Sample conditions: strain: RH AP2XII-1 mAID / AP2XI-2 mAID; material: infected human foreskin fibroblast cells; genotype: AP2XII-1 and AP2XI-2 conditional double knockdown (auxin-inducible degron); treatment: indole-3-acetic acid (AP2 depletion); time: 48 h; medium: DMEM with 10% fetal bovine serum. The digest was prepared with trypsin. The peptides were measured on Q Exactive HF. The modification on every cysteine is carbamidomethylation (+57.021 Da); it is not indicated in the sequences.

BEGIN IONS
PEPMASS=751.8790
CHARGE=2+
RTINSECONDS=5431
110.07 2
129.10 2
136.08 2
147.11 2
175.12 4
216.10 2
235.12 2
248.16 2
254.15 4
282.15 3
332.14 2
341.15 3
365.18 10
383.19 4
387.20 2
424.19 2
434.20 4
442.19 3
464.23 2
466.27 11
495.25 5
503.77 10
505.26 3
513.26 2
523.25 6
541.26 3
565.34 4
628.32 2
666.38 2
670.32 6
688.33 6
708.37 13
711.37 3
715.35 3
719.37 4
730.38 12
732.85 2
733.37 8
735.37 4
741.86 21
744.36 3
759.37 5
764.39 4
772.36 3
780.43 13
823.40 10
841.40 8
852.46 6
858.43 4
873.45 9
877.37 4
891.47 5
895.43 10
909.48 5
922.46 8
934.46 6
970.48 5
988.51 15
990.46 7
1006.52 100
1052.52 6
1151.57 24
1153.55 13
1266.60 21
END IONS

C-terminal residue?
Lysine, i.e. K.

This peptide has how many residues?
The peptide is 14 residues long.

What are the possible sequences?
(pyro)-QAVTNPENTVFATK
Confidence in the match: high
Other possibilities: none close

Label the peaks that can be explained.
mz,ion
129.10,y1-H2O
147.11,y1
216.10,internal-TN
248.16,y2
254.15,a3
282.15,b3
341.15,internal-NPE
365.18,b4-H2O
383.19,b4
442.19,internal-TNPE
466.27,y4
495.25,y9-NH3++
503.77,y9++
541.26,internal-PENTV
565.34,y5
666.38,y6
688.33,internal-PENTVF
780.43,y7
891.47,y8-H2O
988.51,y9-H2O
1006.52,y9

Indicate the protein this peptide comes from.
Heat shock protein (BN1205_000570, B6KHU4, Toxoplasma gondii), residues 162 to 175.

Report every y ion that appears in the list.
y1, y2, y4, y5, y6, y7 and y9.